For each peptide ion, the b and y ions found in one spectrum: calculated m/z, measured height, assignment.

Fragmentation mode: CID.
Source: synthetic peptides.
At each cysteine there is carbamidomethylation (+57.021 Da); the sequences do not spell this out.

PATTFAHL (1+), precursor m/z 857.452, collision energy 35
269.16 70 y2
270.14 10 b3
340.20 60 y3
371.19 10 b4
487.27 80 y4
518.26 50 b5
588.31 70 y5
589.30 190 b6
689.36 140 y6
726.36 999 b7
760.40 30 y7

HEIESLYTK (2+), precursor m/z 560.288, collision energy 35
248.16 90 y2
267.11 340 b2
380.19 70 b3
411.22 90 y3
487.23 30 b8(2+)
509.24 80 b4
524.31 30 y4
596.27 30 b5
611.34 160 y5
709.35 140 b6
740.38 250 y6
853.47 999 y7
872.41 230 b7
973.46 100 b8
982.51 480 y8

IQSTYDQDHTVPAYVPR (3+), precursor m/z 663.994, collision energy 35
242.15 60 b2
329.18 10 b3
351.70 60 y6(2+)
520.29 10 y9(2+)
534.30 30 y4
577.80 20 y10(2+)
593.29 40 b5
595.26 20 b10(2+)
605.34 20 y5
641.83 40 y11(2+)
644.79 90 b11(2+)
699.34 30 y12(2+)
702.39 210 y6
780.88 40 y13(2+)
801.46 10 y7
831.40 110 y14(2+)
874.92 999 y15(2+)
902.51 10 y8
938.94 20 y16(2+)
1288.58 20 b11

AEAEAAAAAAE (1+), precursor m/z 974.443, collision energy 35
472.20 10 b5
503.25 10 y6
543.24 50 b6
614.28 150 b7
685.32 400 b8
756.35 979 b9
827.39 999 b10

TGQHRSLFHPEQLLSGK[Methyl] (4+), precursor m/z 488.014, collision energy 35
159.08 10 b2
218.15 20 y2
290.65 30 b5(2+)
305.18 120 y3
334.17 30 b6(2+)
355.52 40 b9(3+)
390.71 20 b7(2+)
418.27 120 y4
424.19 10 b4
430.88 350 b11(3+)
443.26 999 y8(2+)
464.24 70 b8(2+)
473.57 230 b12(3+)
509.29 80 y13(3+)
511.79 40 y9(2+)
531.35 90 y5
532.77 669 b9(2+)
548.96 30 b14(3+)
554.97 190 y14(3+)
581.30 10 b10(2+)
585.32 30 y10(2+)
597.66 150 y15(3+)
616.67 230 y16(3+)
641.86 40 y11(2+)
645.82 70 b11(2+)
659.41 200 y6
685.38 70 y12(2+)
709.85 120 b12(2+)
766.39 90 b13(2+)
780.41 10 b7
788.45 20 y7
885.50 30 y8
927.48 50 b8

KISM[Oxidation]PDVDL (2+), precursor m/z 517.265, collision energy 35
242.19 40 b2
247.13 509 y2
329.22 60 b3
344.67 20 b6(2+)
346.20 30 y3
394.20 70 b7(2+)
451.72 290 b8(2+)
461.22 10 y4
476.25 849 b4
558.28 719 y5
573.31 10 b5
688.33 100 b6
705.31 70 y6
787.40 999 b7
792.34 60 y7
902.43 639 b8
905.43 10 y8

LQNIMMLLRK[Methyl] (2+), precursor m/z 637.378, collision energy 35
242.15 559 b2
317.23 100 y2
337.72 10 y5(2+)
356.19 350 b3
403.24 60 y6(2+)
430.31 140 y3
469.28 140 b4
516.81 639 y8(2+)
543.40 300 y4
557.32 110 b9(2+)
580.84 839 y9(2+)
600.32 240 b5
674.44 559 y5
731.36 70 b6
805.48 999 y6
918.56 300 y7
957.53 30 b8
1032.61 969 y8
1113.63 240 b9

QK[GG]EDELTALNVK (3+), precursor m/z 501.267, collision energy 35
246.18 20 y2
272.68 30 y5(2+)
308.14 10 b4(2+)
323.20 450 y6(2+)
360.22 90 y3
371.20 160 b2
372.66 80 b5(2+)
379.74 180 y7(2+)
429.20 709 b6(2+)
444.26 50 y8(2+)
473.31 629 y4
479.73 529 b7(2+)
515.25 240 b8(2+)
544.35 779 y5
566.30 20 y10(2+)
571.79 60 b9(2+)
615.27 40 b4
628.81 70 b10(2+)
645.39 999 y6
678.34 50 b11(2+)
687.37 20 y11(2+)
744.32 150 b5
758.48 50 y7
857.40 190 b6

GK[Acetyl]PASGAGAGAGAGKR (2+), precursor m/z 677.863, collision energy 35
228.13 70 b2
303.21 20 y2
360.24 40 y3
396.22 20 b4
462.73 20 b12(2+)
480.25 70 y12(2+)
483.26 30 b5
488.29 30 y5
515.77 20 y13(2+)
540.28 20 b6
564.30 999 y14(2+)
590.81 20 b15(2+)
611.31 30 b7
616.35 100 y7
649.35 40 y15(2+)
668.34 450 b8
687.39 40 y8
739.37 10 b9
744.41 100 y9
815.45 50 y10
872.47 120 y11
924.45 10 b12
959.50 120 y12
1030.54 20 y13
1127.59 480 y14
1180.61 60 b15

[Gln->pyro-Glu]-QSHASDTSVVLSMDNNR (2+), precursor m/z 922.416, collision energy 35
289.16 10 y2
336.13 130 b3
403.20 190 y3
407.17 210 b4
448.69 20 b9(2+)
494.20 140 b5
518.23 140 y4
554.77 10 b11(2+)
609.23 300 b6
649.27 280 y5
663.80 10 b13(2+)
675.82 20 y12(2+)
710.27 579 b7
719.34 60 y13(2+)
721.32 20 b14(2+)
736.30 999 y6
797.31 110 b8
823.38 150 y15(2+)
835.36 10 b16(2+)
849.39 999 y7
866.90 20 y16(2+)
896.37 250 b9
948.46 819 y8
995.44 799 b10
1047.53 180 y9
1108.53 500 b11
1134.56 270 y10
1195.56 70 b12
1235.60 260 y11
1326.60 20 b13
1350.63 130 y12
1437.66 180 y13
1441.63 100 b14
1508.70 90 y14
1555.67 10 b15
1669.71 20 b16